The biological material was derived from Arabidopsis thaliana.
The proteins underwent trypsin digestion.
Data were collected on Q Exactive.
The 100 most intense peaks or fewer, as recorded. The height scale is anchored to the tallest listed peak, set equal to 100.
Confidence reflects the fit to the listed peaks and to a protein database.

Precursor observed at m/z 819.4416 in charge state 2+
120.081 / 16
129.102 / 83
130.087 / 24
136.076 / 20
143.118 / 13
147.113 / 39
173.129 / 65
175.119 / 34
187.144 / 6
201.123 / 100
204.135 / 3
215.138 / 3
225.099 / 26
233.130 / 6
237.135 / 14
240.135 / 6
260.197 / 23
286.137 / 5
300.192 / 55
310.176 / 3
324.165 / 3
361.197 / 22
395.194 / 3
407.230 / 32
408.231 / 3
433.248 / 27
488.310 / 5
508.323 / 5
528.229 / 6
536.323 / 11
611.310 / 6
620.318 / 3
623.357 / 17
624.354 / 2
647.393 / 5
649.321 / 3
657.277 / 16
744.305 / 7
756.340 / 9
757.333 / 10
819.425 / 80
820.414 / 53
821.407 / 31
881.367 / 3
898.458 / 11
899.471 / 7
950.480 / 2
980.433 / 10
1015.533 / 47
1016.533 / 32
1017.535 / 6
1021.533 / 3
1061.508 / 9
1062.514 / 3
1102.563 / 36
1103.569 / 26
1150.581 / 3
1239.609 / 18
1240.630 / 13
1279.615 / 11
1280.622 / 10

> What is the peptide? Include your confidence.
TVVVHSPETAEEVLK, probability 0.99

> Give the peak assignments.
ion	m/z
y1-H2O	129.102
y1-NH3	130.087
y1	147.113
a2	173.129
b2	201.123
internal HS	225.099
internal VH	237.135
y2	260.197
b3	300.192
internal VHS	324.165
y4	488.310
a5	508.323
internal PETAE	528.229
b5	536.323
y11-H2O²⁺	611.310
y11²⁺	620.318
b6	623.357
internal PETAEE	657.277
y9	1015.533
y9 13C	1016.533
y9 13C2	1017.535
b10	1021.533
y10	1102.563
y10 13C	1103.569
b11	1150.581
y11	1239.609
b12	1279.615
b12 13C	1280.622